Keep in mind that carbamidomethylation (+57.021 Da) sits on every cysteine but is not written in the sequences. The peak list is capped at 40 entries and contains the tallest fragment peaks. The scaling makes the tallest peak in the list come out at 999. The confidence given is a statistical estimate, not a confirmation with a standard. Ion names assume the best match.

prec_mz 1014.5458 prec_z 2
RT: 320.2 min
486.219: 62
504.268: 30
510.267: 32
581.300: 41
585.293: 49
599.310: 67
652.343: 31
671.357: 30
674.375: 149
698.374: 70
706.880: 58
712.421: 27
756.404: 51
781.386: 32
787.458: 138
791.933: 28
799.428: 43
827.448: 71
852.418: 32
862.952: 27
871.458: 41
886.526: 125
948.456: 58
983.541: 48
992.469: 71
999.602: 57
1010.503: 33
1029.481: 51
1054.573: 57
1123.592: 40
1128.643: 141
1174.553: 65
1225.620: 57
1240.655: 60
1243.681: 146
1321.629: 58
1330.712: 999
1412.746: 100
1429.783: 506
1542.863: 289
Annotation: 504.27 y4 | 674.38 y6 +GL | 787.46 y7 +L | 886.53 y8 +V | 999.60 y9 +I | 1128.64 y10 +E | 1243.68 y11 +D | 1330.71 y12 +S | 1429.78 y13 +V | 1542.86 y14 +L | 486.22 b5 | 599.31 b6 +L | 698.37 b7 +V | 1029.48 b10 +SDE | 1412.75 y13-17 | 706.88 y13-17(2+) | 827.45 y15-18(2+) | 581.30 b6-18
Candidates: {"LDAGELVSDEIVLGLIDEK": "99%"}
Modified residues: none; Molecular formula: C89H150N20O33; Monoisotopic mass: 2027.0674 Da; Mass error: +4.7 ppm; Share of listed intensity explained: 76%; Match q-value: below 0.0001; From protein: Adenylate kinase, putative (BN1205_065740, B9PM93); Position in protein: 89-107; Protein's organism: Toxoplasma gondii; Order not shown by the fragments: L1-E5, G14-L15, I16-K19

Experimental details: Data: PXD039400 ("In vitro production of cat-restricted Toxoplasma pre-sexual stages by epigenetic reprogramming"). The study covers Homo sapiens and Toxoplasma gondii RH. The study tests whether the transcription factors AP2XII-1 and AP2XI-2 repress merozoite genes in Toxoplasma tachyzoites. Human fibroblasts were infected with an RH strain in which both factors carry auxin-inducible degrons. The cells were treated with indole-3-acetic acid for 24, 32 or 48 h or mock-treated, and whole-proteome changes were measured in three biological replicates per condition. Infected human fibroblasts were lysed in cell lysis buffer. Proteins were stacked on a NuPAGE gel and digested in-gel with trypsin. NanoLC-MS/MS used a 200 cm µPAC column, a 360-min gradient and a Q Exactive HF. Conditions of this sample: strain: RH AP2XII-1 mAID / AP2XI-2 mAID; material: infected human foreskin fibroblast cells; genotype: AP2XII-1 and AP2XI-2 conditional double knockdown (auxin-inducible degron); treatment: indole-3-acetic acid (AP2 depletion); time: 48 h; medium: DMEM with 10% fetal bovine serum. Cleaved with trypsin. Source instrument: Q Exactive HF.